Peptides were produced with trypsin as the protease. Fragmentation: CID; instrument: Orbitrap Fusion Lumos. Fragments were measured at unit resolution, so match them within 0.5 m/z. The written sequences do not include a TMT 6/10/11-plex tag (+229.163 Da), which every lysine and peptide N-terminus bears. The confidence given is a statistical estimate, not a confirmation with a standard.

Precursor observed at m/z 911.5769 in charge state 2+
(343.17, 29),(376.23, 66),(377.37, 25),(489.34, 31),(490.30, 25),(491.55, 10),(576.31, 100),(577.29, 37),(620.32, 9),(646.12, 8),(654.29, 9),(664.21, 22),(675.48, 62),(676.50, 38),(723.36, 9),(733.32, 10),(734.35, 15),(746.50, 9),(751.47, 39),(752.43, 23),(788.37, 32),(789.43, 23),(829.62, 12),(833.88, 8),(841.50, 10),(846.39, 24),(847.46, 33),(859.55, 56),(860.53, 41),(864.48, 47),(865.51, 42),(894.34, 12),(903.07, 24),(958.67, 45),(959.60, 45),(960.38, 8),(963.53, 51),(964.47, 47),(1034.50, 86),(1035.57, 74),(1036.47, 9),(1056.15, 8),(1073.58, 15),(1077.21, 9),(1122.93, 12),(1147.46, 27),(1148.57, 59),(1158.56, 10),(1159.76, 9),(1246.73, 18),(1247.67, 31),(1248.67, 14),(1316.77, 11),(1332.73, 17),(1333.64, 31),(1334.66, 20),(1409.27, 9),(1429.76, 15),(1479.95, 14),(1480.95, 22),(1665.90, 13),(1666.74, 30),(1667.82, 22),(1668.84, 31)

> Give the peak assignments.
  376.23 y1
  489.34 y2
  576.31 y3
  675.48 y4
  788.37 y5
  859.55 y6
  958.67 y7
  1332.73 y11
  1479.95 y12
  343.17 b1
  490.30 b2
  664.21 b4
  751.47 b5
  864.48 b6
  963.53 b7
  1034.50 b8
  1246.73 b10
  1333.64 b11
  841.50 y6-H2O
  733.32 b5-H2O
  734.35 b5-NH3
  846.39 b6-H2O
  723.36 a5
  752.43 b5 iso1
  1334.66 b11 iso1

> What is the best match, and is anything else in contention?
1) LFSSSLVAIVSLK (99%)

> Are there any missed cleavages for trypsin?
No missed cleavages.

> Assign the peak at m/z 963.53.
The peak at m/z 963.53 is assigned to b7, which represents the first 7 residues (LFSSSLV), charge 1+.

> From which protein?
WD repeat domain phosphoinositide-interacting protein 2 (WIPI2, Q9Y4P8), residues 82 to 94.